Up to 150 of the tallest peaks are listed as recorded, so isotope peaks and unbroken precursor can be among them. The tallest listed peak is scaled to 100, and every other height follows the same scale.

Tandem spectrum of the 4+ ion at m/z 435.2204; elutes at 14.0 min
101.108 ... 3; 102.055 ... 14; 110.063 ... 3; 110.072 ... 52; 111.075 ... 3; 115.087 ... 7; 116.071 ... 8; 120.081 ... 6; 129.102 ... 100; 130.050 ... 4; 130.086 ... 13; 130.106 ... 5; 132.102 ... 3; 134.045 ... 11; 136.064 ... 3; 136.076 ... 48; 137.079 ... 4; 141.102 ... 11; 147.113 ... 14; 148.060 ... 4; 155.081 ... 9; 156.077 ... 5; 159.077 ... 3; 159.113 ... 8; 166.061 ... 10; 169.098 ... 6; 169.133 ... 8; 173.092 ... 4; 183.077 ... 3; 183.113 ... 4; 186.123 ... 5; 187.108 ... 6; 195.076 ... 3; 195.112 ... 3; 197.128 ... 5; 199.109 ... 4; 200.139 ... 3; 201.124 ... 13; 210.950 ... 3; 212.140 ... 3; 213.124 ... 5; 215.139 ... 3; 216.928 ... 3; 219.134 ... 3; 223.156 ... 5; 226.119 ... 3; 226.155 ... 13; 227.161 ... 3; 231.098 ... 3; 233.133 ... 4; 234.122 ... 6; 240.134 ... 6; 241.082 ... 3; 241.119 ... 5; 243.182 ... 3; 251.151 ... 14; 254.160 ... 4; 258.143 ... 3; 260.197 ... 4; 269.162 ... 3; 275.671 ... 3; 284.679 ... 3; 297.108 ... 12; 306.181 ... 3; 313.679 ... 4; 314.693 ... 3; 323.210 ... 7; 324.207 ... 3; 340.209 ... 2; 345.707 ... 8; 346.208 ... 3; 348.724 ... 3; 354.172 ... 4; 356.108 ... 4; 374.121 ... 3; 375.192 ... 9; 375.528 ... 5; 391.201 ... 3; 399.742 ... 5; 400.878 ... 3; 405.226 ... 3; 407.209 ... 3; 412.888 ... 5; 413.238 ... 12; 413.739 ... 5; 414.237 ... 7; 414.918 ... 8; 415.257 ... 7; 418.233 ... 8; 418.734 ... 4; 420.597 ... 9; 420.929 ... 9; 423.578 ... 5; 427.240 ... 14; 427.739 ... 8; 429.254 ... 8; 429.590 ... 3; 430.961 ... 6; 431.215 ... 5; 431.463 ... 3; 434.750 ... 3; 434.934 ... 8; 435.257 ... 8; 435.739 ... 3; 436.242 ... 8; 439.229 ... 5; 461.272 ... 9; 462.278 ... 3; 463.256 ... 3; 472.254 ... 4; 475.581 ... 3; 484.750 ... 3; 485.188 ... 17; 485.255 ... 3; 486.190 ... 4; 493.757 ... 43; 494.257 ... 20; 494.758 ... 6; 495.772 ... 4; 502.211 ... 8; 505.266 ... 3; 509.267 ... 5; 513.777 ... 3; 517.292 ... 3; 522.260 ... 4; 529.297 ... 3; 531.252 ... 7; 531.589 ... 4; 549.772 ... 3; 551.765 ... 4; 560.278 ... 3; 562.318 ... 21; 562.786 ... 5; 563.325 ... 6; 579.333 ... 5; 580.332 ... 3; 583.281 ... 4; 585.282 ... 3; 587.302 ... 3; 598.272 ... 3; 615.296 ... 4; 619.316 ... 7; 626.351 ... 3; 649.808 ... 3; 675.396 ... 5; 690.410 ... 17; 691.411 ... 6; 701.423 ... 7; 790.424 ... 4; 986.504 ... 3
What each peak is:
imm(H) 110.072
imm(Y) 136.076
y8++ 493.757
y8++ 13C 494.257
b4-NH3 485.188
imm(E) 102.055
y2 297.108
y1 134.045
y9+++ 375.192
b4 502.211
int. PPK 323.210
y5 619.316
y8++ 13C2 494.758
b2-H2O 240.134
precursor-NH3++++ 430.961
precursor-NH3++++ 13C 431.215
y9+++ 13C 375.528
y10+++ 412.888
b2-NH3 241.119
b9-NH3++ 551.765
int. EED-H2O 356.108
y4 522.260
b4-NH3 13C 486.190
b5 615.296
imm(Y) 13C 137.079
y8-H2O++ 13C 485.255
a5 587.302
imm(H) 13C 111.075
y8 986.504
a1 101.108
y8-H2O++ 484.750
int. EED 374.121
b9++ 560.278
int. HPRN 505.266
precursor-NH3++++ 13C2 431.463
b2 258.143
b5-NH3 598.272
First choice: KEEDIHPRNPPKYD
Match probability: 0.99
Modifications: none
Molecular formula: C76H116N22O25
Backbone bonds with an ion: 8 of 13
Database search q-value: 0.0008

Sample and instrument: Organism of origin: Siniperca chuatsi. The sample: material: fermented fish (Chouguiyu); treatment: spontaneous fermentation; time: 8 days fermentation; extract: peptide extract (0.01 M HCl, ethanol deproteinised). The peptides went into the measurement without being digested by a protease. Instrument: Q Exactive HF (fragmentation by HCD).